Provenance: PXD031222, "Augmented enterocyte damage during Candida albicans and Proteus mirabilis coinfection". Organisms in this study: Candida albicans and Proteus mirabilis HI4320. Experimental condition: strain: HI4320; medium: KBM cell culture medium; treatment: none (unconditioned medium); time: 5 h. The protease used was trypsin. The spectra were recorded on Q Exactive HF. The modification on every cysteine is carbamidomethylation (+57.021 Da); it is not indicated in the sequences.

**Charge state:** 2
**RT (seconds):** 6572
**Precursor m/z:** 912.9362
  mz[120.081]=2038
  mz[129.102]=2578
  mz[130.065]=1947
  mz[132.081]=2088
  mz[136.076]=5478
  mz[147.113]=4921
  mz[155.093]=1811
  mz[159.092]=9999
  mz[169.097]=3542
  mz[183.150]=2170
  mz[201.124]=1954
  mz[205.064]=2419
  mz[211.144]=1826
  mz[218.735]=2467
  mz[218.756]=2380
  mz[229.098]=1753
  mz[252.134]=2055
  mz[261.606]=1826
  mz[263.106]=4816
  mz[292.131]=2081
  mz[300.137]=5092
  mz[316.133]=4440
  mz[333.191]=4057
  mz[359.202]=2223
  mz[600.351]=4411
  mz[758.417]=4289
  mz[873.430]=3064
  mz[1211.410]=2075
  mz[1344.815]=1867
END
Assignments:
mz,ion
147.11,y1 +K
333.19,y2 +W
600.35,y5 +GPL
758.42,y7 +GT
229.10,b2 +MP
300.14,b3 +A
129.10,y1-H2O
169.10,int PA
183.15,int PL-CO
211.14,int PL
292.13,int QY
316.13,int PAM[Oxidation]
136.08,Y immonium
159.09,W immonium
Leading candidate: MPAM[Oxidation]TQYIDGTGPLWK
Estimated confidence: 80%
Also possible: M[Oxidation]PAMTQYIDGTGPLWK [10%]
The peaks do not settle the modification site.
Protein match: Carbon starvation protein (cstA, B4EU80)
Residues: 309-324
Taxon: Proteus mirabilis